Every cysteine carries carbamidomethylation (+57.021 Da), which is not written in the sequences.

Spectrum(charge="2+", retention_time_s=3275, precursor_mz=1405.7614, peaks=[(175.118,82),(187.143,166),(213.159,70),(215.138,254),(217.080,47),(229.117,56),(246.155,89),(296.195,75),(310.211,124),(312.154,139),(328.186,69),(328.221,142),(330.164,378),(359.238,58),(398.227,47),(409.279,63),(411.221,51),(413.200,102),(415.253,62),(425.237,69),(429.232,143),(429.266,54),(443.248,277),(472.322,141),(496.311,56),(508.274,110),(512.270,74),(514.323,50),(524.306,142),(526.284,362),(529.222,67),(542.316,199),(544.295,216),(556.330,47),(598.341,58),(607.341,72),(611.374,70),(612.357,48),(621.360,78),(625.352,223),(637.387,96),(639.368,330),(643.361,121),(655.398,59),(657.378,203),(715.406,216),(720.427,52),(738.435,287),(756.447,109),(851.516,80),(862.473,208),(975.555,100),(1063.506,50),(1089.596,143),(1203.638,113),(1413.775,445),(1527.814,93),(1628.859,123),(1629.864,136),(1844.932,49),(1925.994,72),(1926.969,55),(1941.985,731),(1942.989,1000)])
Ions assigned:
y1	175.12
a2	187.14
int. LV	213.16
b2	215.14
int. TD	217.08
int. DL	229.12
y2	246.16
b3-H2O	310.21
int. LTD-H2O	312.15
int. DLV	328.19
b3	328.22
int. LTD	330.16
y3	359.24
int. TDLV	429.23
b4	429.27
int. ILTD	443.25
y4	472.32
b5-H2O	526.28
int. PSETN	529.22
b5	544.30
b6-H2O	639.37
b6	657.38
y7	715.41
b7-H2O	738.44
b7	756.45
b8-H2O	851.52
y8	862.47
y9	975.56
y10	1089.60
y11	1203.64
y13	1413.78
y14	1527.81
y15	1628.86
y15 isotope	1629.86
y17	1844.93
y18	1941.99
y18 isotope	1942.99
Call: TILTDLVLPSETNPLNNLFGGELLAR, very strong
Molecular formula: C126H208N32O40
Theoretical neutral mass: 2809.5226 Da
Error: -5.1 ppm
Bond coverage: 20 of 25
Protein: Thioesterase superfamily protein (Fjoh_0987, A5FLA1)
Protein positions: 11-36
Specificity: one end was not made by the enzyme
Residues whose order the peaks leave open: T1-I2, S10-E11, P14-L15, G20-E22

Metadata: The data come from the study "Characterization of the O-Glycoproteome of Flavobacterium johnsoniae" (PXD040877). Taxonomy: Flavobacterium johnsoniae UW101. Conditions of this sample: strain: UW101; material: soluble fraction; extract: SDS-PAGE gel bands, trypsin digest. Proteins were proteolysed with trypsin. Data acquired on Orbitrap Fusion Lumos.